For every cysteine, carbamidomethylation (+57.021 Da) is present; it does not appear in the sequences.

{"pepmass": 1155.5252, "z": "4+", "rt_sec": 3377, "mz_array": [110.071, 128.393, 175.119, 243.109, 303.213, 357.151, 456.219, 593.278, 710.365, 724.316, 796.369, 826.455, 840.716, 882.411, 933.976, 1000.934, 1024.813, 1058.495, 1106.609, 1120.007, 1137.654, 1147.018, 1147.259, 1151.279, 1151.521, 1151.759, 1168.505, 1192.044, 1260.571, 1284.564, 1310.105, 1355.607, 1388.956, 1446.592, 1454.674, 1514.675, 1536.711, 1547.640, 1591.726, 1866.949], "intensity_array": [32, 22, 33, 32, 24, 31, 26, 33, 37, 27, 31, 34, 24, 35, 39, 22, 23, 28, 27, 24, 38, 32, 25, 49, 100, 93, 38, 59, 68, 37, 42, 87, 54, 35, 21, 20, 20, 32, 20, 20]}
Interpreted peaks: 110.071 -> imm H, 175.119 -> y1, 243.109 -> b2, 303.213 -> y2, 357.151 -> b3, 456.219 -> b4, 593.278 -> b5, 710.365 -> y5, 724.316 -> b6, 796.369 -> y13(2+), 840.716 -> y22(3+), 882.411 -> y7, 1000.934 -> b17(2+), 1024.813 -> y27(3+), 1058.495 -> y28(3+), 1120.007 -> y19(2+), 1168.505 -> b10, 1192.044 -> y21(2+), 1260.571 -> y22(2+), 1284.564 -> y10, 1310.105 -> y23(2+), 1355.607 -> y11, 1446.592 -> b12, 1454.674 -> y12, 1514.675 -> b27(2+), 1536.711 -> y27(2+), 1547.640 -> b13, 1591.726 -> y13
Ranked matches:
  NQNVHMESEVYDTPENIVHGSGSQLFDHVAECLGDFMEKR, 99%
Modifications: only the fixed ones | Theoretical neutral mass: 4618.0588 Da | Precursor mass error: +2.8 ppm | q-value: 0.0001 | Protein match: Hexokinase-1 (HK1, P19367) | Precursor neutral mass: 4618.072 Da | Order not fixed by the main ion series: N1-Q2, E7-V10, Y11-D12, P14-I17, G20-S21, G22-D27, E31-L33, G34-D35, F36-E38

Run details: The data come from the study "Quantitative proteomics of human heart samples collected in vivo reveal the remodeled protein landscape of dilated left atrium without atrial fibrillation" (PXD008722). Taxon: Homo sapiens. Experimental condition: material: right atrium biopsy; clinical group: mitral valve regurgitation; fraction: 3. Enzymatic digestion was performed using trypsin. The instrument in this experiment was Q Exactive; ions were fragmented by HCD.